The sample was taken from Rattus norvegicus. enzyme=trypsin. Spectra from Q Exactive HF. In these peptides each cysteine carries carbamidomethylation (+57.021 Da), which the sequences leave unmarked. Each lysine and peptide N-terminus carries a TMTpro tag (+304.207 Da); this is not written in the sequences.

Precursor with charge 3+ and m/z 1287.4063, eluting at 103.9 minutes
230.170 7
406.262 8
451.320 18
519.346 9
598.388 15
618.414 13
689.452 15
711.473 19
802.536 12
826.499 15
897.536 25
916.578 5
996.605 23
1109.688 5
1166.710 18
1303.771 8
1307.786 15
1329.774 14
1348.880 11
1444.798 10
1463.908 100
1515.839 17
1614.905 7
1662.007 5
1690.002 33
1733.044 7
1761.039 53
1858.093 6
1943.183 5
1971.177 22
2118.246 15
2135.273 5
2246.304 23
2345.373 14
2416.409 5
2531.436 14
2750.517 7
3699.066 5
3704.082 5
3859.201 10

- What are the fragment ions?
  451.320 -> y1 +K | 598.388 -> y2 +F | 711.473 -> y3 +L | 826.499 -> y4 +D | 897.536 -> y5 +A | 996.605 -> y6 +V | 1109.688 -> y7 +I | 1166.710 -> y8 +G | 1329.774 -> y9 +Y | 1444.798 -> y10 +D | 1515.839 -> y11 +A | 1614.905 -> y12 +V | 406.262 -> b1 +T | 519.346 -> b2 +I | 618.414 -> b3 +V | 689.452 -> b4 +A | 802.536 -> b5 +I | 916.578 -> b6 +N | 1348.880 -> b7 +K | 1463.908 -> b8 +D | 1690.002 -> b10 +PE | 1761.039 -> b11 +A | 1858.093 -> b12 +P | 1971.177 -> b13 +I | 2118.246 -> b14 +F | 2246.304 -> b15 +Q | 2345.373 -> b16 +V | 2416.409 -> b17 +A | 2531.436 -> b18 +D | 1662.007 -> a10 | 1733.044 -> a11 | 1943.183 -> a13

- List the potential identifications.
    TIVAINKDPEAPIFQVADYGIVADLFK | 99%